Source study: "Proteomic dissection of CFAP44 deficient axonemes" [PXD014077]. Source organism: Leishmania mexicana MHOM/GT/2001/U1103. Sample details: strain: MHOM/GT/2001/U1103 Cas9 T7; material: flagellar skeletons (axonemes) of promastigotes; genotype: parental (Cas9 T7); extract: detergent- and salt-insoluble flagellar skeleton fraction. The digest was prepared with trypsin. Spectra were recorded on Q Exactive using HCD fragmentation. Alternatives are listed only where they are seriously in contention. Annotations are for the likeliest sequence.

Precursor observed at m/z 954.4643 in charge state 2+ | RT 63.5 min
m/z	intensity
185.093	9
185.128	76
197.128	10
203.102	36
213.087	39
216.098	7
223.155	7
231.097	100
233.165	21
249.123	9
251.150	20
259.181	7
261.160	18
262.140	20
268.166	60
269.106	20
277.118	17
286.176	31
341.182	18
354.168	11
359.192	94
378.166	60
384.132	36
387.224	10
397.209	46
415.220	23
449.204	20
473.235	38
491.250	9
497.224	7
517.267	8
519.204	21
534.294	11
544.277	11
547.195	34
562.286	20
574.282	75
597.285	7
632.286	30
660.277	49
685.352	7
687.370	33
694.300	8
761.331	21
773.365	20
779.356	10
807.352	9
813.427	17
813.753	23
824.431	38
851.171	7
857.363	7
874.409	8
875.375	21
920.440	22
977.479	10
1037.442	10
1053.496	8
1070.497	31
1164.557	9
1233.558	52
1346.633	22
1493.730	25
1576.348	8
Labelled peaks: 262.140 y2 +DK; 359.192 y3 +P; 473.235 y4 +N; 574.282 y5 +T; 687.370 y6 +I; 824.431 y7 +H; 1070.497 y9 +DM; 1233.558 y10 +Y; 1346.633 y11 +L; 1493.730 y12 +F; 185.128 b2 +AI; 286.176 b3 +T; 415.220 b4 +E; 562.286 b5 +F; 341.182 y3-H2O; 268.166 b3-H2O; 397.209 b4-H2O; 544.277 b5-H2O; 387.224 a4; 534.294 a5; 185.093 internal PD-CO; 203.102 internal TE-CO; 213.087 internal PD; 216.098 internal TN; 223.155 internal HI-CO; 231.097 internal TE; 233.165 internal FL-CO; 249.123 internal EF-CO; 251.150 internal HI; 261.160 internal FL; 269.106 internal MH; 277.118 internal EF; 378.166 internal TEF; 384.132 internal DMH; 491.250 internal ITEF; 547.195 internal YDMH
ID: AITEFLYDMHITNPDK [secure, 99%]
Mods: none; Bonds covered: 12 of 15; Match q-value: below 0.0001; Measured neutral mass: 1906.914 Da; Stretches of unproven order: A1-I2, D8-M9, D15-K16